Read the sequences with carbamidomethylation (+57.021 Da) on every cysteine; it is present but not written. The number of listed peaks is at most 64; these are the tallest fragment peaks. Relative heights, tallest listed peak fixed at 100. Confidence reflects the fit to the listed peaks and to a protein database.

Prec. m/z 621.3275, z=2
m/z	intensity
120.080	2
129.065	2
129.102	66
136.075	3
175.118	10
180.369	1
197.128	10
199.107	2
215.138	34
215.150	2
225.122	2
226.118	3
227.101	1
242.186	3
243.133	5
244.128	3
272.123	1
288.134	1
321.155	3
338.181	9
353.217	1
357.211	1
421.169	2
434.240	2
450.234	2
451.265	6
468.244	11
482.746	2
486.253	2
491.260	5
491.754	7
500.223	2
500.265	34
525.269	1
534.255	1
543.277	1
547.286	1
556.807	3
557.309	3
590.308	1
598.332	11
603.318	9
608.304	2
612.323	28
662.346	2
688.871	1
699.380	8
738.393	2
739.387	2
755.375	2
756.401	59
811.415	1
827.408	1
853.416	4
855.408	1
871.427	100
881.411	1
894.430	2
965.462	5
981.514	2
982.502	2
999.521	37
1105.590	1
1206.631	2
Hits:
1) EIKDGTFIYR	99%
Molecular formula: C57H88N14O17; Error: -3.8 ppm; Bond coverage: 9 of 9; From protein: Peptidase family U32 (Fjoh_1744, A5FJ37); Position in protein: 372-381
Explained peaks:
- 120.080: F immonium
- 136.075: Y immonium
- 175.118: y1
- 215.138: a2
- 225.122: b2-18
- 242.186: internal-IK
- 243.133: b2
- 244.128: internal-KD
- 321.155: y2-17
- 338.181: y2
- 353.217: b3-18
- 357.211: internal-IKD
- 421.169: internal-DGTF
- 434.240: y3-17
- 451.265: y3
- 468.244: b4-18
- 486.253: b4
- 491.260: y8-18^2
- 491.754: y8-17^2
- 500.265: y8^2
- 525.269: b5-18
- 543.277: b5
- 556.807: y9^2
- 557.309: y9^2 iso1
- 598.332: y4
- 612.323: parent-18^2
- 699.380: y5
- 738.393: y6-18
- 756.401: y6
- 853.416: y7-18
- 871.427: y7
- 981.514: y8-18
- 982.502: y8-17
- 999.521: y8

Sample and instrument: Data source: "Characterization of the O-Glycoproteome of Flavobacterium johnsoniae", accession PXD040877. Taxonomy: Flavobacterium johnsoniae UW101. Conditions of this sample: strain: UW101; extract: SDS-PAGE gel bands, trypsin digest. The peptides come from proteins digested with trypsin. MS used: Orbitrap Fusion Lumos.